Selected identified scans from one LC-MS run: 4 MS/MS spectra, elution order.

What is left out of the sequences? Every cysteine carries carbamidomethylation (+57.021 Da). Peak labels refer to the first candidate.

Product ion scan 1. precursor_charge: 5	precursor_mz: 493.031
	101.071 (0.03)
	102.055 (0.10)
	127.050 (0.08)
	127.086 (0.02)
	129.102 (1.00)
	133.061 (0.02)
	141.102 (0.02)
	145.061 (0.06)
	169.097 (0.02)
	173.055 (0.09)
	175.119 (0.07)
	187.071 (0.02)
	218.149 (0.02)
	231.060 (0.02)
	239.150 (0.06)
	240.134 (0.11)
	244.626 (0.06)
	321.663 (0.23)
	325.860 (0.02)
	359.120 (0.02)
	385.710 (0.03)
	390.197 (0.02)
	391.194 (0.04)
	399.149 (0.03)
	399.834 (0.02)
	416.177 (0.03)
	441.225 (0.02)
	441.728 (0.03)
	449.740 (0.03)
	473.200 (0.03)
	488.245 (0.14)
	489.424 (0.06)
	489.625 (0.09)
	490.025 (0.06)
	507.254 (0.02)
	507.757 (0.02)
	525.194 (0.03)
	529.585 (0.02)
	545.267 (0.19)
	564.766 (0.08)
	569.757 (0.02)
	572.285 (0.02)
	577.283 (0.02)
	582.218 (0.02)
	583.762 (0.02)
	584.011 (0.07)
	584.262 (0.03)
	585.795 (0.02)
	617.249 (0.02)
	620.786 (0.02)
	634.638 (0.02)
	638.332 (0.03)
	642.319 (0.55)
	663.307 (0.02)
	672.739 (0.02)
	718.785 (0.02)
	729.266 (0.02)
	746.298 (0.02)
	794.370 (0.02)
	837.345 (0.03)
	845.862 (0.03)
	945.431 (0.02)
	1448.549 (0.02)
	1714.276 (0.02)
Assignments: 175.119 -> y1 +R, 391.194 -> y3 +SE, 488.245 -> y4 +P, 244.626 -> y4^2, 545.267 -> y5 +G, 642.319 -> y6 +P, 321.663 -> y6^2, 385.710 -> y7^2 +K, 449.740 -> y8^2 +Q, 507.254 -> y9^2 +D, 564.766 -> y10^2 +D, 529.585 -> y14^3, 572.285 -> y15^3 +K, 416.177 -> b4, 473.200 -> b5 +G, 617.249 -> b7 +SG, 746.298 -> b8 +E, 845.862 -> b16^2, 441.225 -> y8-17^2, 169.097 -> b2-17, 399.149 -> b4-17, 729.266 -> b8-17, 837.345 -> b16-17^2, 489.424 -> precursor-17^5, 127.050 -> int. GS-18, 145.061 -> int. GS, 173.055 -> int. GD, 187.071 -> int. GE, 231.060 -> int. DD, 359.120 -> int. DQD, 101.071 -> imm(Q), 102.055 -> imm(E), 441.728 -> y8-17^2 iso1, 489.625 -> precursor-17^5 iso1, 507.757 -> y9^2 iso1
Sequences that fit:
* KGDDGSGEKSKDQDDQKPGPSER at M+1 | 0.90

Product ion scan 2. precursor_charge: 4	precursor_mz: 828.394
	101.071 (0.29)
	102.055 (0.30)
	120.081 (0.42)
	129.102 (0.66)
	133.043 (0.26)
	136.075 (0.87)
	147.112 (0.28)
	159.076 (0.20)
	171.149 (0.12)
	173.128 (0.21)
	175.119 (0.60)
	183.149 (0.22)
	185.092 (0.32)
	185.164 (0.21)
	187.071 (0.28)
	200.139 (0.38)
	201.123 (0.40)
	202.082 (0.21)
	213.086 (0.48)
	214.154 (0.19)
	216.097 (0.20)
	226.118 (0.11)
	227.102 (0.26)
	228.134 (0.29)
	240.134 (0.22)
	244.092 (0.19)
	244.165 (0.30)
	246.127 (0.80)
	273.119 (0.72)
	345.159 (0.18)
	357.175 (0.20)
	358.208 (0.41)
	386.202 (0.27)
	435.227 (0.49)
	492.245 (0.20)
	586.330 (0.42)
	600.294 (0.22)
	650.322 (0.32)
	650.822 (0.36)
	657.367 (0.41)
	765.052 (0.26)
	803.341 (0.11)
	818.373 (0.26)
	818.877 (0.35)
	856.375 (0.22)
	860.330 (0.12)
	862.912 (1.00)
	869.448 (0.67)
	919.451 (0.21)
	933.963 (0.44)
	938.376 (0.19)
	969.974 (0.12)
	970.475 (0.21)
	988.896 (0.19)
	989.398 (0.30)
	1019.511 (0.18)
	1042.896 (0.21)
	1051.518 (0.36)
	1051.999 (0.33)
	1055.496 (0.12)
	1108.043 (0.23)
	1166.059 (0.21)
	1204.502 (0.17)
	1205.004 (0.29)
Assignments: 175.119 -> y1 +R, 586.330 -> y5, 657.367 -> y6 +A, 869.448 -> y8 +PD, 435.227 -> y8^2, 492.245 -> y9^2 +N, 862.912 -> y16^2, 919.451 -> y17^2 +I, 969.974 -> y18^2 +T, 1051.518 -> y19^2 +Y, 1108.043 -> y20^2 +L, 159.076 -> b2 +AS, 273.119 -> b3 +N, 386.202 -> b4 +L, 358.208 -> a4, 357.175 -> int. NLE, 101.071 -> imm(Q), 102.055 -> imm(E), 136.075 -> imm(Y), 970.475 -> y18^2 iso1
Sequences that fit:
* ASNLENSTYDLYTIPKDADSQNPDAPEGKR at M+1 | 0.90

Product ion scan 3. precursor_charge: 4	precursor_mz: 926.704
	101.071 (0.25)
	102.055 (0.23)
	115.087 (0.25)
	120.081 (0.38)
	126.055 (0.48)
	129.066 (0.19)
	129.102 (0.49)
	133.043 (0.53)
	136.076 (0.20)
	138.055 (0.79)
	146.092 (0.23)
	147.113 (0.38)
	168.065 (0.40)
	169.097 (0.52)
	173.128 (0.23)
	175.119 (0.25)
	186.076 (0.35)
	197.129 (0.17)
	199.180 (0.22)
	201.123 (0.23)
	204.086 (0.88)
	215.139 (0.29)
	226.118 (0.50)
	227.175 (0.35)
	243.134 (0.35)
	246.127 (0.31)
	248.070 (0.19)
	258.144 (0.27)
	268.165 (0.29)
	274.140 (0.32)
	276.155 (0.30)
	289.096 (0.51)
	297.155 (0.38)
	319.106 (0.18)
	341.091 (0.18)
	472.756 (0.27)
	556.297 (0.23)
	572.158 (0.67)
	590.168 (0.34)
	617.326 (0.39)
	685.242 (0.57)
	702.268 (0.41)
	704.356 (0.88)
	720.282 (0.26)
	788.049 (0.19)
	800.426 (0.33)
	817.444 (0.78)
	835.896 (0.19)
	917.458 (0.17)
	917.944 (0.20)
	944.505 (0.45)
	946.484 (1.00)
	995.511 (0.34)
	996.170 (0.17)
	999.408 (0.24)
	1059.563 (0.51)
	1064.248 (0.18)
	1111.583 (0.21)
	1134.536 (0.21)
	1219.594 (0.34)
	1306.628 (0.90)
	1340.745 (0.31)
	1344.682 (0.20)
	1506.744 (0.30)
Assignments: 147.113 -> y1 +K, 276.155 -> y2 +E, 617.326 -> y5 +NNL, 704.356 -> y6 +S, 817.444 -> y7 +L, 946.484 -> y8 +E, 1059.563 -> y9 +L, 1219.594 -> y10 +C, 1306.628 -> y11 +S, 1506.744 -> y13 +SI, 289.096 -> b2 +QC, 720.282 -> b6, 129.102 -> y1-18, 258.144 -> y2-18, 590.168 -> b5-17, 702.268 -> b6-18, 999.408 -> b9-17, 101.071 -> a1, 268.165 -> int. PAV, 297.155 -> int. PQA, 319.106 -> int. CGT, 102.055 -> imm(E), 133.043 -> imm(C(cam))
Sequences that fit:
* QCCGTLPQAPSGKDAEKTPAVSISCLELSNNLEK at M+1 | 0.90

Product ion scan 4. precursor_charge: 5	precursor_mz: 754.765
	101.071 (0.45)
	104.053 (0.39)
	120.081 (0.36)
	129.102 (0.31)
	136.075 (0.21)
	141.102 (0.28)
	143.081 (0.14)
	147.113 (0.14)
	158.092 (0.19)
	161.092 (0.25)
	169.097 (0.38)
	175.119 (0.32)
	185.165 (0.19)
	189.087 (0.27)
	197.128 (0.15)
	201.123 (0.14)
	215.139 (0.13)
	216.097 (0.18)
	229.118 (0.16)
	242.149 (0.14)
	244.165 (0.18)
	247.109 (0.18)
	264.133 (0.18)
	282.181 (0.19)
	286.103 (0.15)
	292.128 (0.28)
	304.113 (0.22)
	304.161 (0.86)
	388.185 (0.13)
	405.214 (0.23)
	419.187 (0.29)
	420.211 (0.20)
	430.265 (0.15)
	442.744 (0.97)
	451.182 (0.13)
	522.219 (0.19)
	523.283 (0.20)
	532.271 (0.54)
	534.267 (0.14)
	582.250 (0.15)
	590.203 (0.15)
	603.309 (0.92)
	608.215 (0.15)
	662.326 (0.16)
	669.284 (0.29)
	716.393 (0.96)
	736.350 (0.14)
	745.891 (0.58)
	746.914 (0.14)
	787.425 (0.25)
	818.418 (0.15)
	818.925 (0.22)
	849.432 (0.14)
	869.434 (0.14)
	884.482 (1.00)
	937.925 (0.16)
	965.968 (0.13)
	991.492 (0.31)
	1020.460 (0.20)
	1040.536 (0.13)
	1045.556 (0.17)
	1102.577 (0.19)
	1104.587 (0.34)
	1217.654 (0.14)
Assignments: 175.119 -> y1 +R, 304.161 -> y2 +E, 419.187 -> y3 +D, 532.271 -> y4 +L, 603.309 -> y5 +A, 716.393 -> y6 +L, 787.425 -> y7 +A, 884.482 -> y8 +P, 442.744 -> y8^2, 189.087 -> b2 +ST, 304.113 -> b3 +D, 451.182 -> b4 +F, 522.219 -> b5 +A, 158.092 -> y1-17, 286.103 -> b3-18, 161.092 -> a2, 141.102 -> int. AP-28, 169.097 -> int. AP, 201.123 -> int. VE-28, 216.097 -> int. SQ, 229.118 -> int. VE, 282.181 -> int. API, 101.071 -> imm(Q), 104.053 -> imm(M), 120.081 -> imm(F)
Sequences that fit:
* STDFAPIKEDFGQEKKTDDVEAMSSQPALALDER at M+1 | 0.90

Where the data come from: The sample comes from Homo sapiens. Recorded for this sample: method: strong cation exchange fractionation; extract: strong cation exchange peptide fraction; fraction: SCX fraction 4. Protease used: trypsin. Dissociation method: HCD.